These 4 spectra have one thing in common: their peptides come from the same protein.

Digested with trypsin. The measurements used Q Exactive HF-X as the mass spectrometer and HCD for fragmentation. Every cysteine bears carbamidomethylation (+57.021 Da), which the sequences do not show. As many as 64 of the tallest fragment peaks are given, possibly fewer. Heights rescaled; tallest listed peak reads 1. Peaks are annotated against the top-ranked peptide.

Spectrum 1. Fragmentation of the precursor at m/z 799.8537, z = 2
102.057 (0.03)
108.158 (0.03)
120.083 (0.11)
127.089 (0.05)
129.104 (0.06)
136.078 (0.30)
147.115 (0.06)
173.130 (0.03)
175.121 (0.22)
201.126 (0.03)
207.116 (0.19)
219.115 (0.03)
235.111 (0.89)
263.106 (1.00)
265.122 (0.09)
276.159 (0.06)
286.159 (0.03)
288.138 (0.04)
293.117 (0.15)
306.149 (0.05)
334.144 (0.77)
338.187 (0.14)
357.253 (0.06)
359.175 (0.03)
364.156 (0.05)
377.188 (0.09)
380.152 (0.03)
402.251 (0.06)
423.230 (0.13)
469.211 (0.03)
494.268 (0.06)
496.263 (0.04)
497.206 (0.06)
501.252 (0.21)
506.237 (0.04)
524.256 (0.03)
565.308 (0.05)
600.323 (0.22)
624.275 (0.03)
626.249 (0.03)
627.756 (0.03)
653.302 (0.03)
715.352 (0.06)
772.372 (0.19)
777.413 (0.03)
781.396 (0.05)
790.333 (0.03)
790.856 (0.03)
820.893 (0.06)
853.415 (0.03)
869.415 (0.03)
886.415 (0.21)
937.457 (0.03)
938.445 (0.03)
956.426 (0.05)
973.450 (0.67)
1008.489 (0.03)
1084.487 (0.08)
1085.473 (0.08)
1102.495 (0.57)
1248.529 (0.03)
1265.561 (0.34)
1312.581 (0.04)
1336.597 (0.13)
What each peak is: 175.12 (y1), 338.19 (y2), 501.25 (y3), 600.32 (y4), 715.35 (y5), 772.37 (y6), 886.42 (y7), 973.45 (y8), 1102.50 (y9), 1265.56 (y10), 1336.60 (y11), 263.11 (b2), 334.14 (b3), 497.21 (b4), 626.25 (b5), 956.43 (y8-NH3), 1084.49 (y9-H2O), 1085.47 (y9-NH3), 1248.53 (y10-NH3), 624.28 (y10-H2O(2+)), 235.11 (a2), 306.15 (a3), 469.21 (a4), 219.12 (internal FA), 265.12 (internal YE-CO), 293.12 (internal YE), 364.16 (internal AYE), 380.15 (internal YES), 102.06 (Imm-E), 120.08 (Imm-F), 136.08 (Imm-Y)
Putative peptide: DFAYESNGDVYYR, probability 0.99

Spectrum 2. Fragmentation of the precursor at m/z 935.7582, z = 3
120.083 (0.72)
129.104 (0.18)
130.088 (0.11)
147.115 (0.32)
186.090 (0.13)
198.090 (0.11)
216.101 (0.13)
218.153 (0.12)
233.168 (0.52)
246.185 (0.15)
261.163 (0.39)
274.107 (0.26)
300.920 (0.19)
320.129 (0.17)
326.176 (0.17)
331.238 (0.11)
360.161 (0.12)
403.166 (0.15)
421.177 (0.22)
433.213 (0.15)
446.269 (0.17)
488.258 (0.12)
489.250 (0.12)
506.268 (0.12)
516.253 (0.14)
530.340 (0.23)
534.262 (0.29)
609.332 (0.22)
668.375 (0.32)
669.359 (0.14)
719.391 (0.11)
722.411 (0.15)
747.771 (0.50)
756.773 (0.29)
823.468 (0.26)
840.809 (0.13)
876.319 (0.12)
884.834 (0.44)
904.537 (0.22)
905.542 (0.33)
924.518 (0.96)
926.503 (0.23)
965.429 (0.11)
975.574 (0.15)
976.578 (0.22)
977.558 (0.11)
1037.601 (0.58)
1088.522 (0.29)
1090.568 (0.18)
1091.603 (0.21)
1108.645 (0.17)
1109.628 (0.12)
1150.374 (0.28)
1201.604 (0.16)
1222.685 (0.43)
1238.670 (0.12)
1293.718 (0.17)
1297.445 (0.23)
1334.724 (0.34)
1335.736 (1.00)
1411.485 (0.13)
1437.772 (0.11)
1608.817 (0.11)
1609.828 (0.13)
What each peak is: 147.12 (y1), 218.15 (y2), 331.24 (y3), 446.27 (y4), 609.33 (y5), 722.41 (y6), 823.47 (y7), 924.52 (y8), 1037.60 (y9), 1108.65 (y10), 1222.69 (y11), 1293.72 (y12), 1150.37 (b9), 1297.45 (b10), 1411.49 (b11), 756.77 (b12(2+)), 884.83 (b15(2+)), 129.10 (y1-H2O), 130.09 (y1-NH3), 1091.60 (y10-NH3), 747.77 (b12-H2O(2+)), 840.81 (b14-NH3(2+)), 876.32 (b15-NH3(2+)), 186.09 (internal AN), 198.09 (internal NT-H2O), 216.10 (internal NT), 120.08 (Imm-F)
Putative peptide: DFEHEM(+15.99)DDDFNTANAITTLYDLAK, probability 0.99
Looks chimeric with: IFGDTPFDAGGFIGNIVK (2+), giving 246.19 (y2), 261.16 (b2), 433.21 (b4), 530.34 (y5), 534.26 (b5), 904.54 (y9), 975.57 (y10), 1334.72 (y13)

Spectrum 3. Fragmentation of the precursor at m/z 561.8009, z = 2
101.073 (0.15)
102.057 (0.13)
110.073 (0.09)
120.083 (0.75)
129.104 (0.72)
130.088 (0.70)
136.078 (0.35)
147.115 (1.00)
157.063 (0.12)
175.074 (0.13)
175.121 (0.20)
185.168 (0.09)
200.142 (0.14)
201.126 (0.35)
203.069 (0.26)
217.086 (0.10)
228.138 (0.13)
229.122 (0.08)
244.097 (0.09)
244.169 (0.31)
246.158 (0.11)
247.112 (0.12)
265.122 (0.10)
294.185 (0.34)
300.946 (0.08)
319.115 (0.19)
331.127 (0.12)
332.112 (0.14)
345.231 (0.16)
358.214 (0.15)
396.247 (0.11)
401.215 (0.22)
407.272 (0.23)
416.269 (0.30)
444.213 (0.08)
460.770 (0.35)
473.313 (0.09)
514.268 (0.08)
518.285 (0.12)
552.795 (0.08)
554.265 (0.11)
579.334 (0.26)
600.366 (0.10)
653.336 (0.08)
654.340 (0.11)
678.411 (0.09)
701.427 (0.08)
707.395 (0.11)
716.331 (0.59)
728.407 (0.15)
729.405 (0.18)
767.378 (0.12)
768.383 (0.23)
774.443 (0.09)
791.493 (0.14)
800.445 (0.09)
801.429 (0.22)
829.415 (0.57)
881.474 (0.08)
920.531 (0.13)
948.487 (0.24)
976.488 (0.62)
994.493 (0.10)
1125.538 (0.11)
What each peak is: 147.12 (y1), 294.19 (y2), 407.27 (y3), 791.49 (y6), 396.25 (y6(2+)), 920.53 (y7), 460.77 (y7(2+)), 518.29 (y8(2+)), 203.07 (b2), 332.11 (b3), 716.33 (b6), 829.42 (b7), 976.49 (b8), 129.10 (y1-H2O), 130.09 (y1-NH3), 175.07 (a2), 948.49 (a8), 552.80 (prec-H2O(2+)), 201.13 (internal DL-CO), 229.12 (internal DL), 514.27 (internal DEIR), 102.06 (Imm-E), 120.08 (Imm-F)
Putative peptide: SDEIRDLFK, probability 0.99
Looks chimeric with: STDHLVNLAEQINPK (3+), giving 244.17 (y2), 358.21 (y3), 554.27 (b5), 653.34 (b6), 728.41 (y6), 767.38 (b7)

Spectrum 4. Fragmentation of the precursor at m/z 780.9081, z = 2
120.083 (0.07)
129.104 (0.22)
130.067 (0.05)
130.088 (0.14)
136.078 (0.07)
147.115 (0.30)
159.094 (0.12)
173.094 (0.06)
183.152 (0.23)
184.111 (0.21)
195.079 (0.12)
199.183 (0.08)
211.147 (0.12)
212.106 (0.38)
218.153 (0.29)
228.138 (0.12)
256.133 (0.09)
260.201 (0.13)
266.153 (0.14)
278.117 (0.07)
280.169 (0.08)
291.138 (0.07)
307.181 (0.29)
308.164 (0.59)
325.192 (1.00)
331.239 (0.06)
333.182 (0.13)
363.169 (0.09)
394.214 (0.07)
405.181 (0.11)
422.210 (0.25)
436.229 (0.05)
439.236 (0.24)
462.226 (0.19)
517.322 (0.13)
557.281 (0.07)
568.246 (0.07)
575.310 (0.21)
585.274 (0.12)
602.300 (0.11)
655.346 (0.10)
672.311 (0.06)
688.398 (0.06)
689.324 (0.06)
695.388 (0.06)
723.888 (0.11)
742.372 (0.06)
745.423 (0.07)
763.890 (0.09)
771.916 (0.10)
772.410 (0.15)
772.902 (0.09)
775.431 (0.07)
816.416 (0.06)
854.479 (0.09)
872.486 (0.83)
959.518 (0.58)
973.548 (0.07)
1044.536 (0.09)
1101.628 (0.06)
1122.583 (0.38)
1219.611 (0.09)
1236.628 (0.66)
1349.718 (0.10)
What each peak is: 147.12 (y1), 218.15 (y2), 333.18 (y3), 462.23 (y4), 575.31 (y5), 688.40 (y6), 775.43 (y7), 872.49 (y8), 959.52 (y9), 1122.58 (y10), 1236.63 (y11), 1349.72 (y12), 723.89 (y13(2+)), 212.11 (b2), 325.19 (b3), 439.24 (b4), 602.30 (b5), 129.10 (y1-H2O), 130.09 (y1-NH3), 854.48 (y8-H2O), 1219.61 (y11-NH3), 195.08 (b2-NH3), 307.18 (b3-H2O), 308.16 (b3-NH3), 422.21 (b4-NH3), 585.27 (b5-NH3), 672.31 (b6-NH3), 184.11 (a2), 183.15 (internal PI-CO), 211.15 (internal PI), 228.14 (internal IN), 278.12 (internal NY), 136.08 (Imm-Y)
Putative peptide: NPINYSPSLLEDAK, probability 0.99

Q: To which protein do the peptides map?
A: Cysteine--tRNA ligase (cysS, A0A1D2LV38, Brochothrix thermosphacta).

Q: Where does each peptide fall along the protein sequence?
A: DFAYESNGDVYYR (133-145), NPINYSPSLLEDAK (300-313), DFEHEMDDDFNTANAITTLYDLAK (354-377), SDEIRDLFK (446-454).

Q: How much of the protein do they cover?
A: The coverage comes to 60 of 472 residues, or 13%.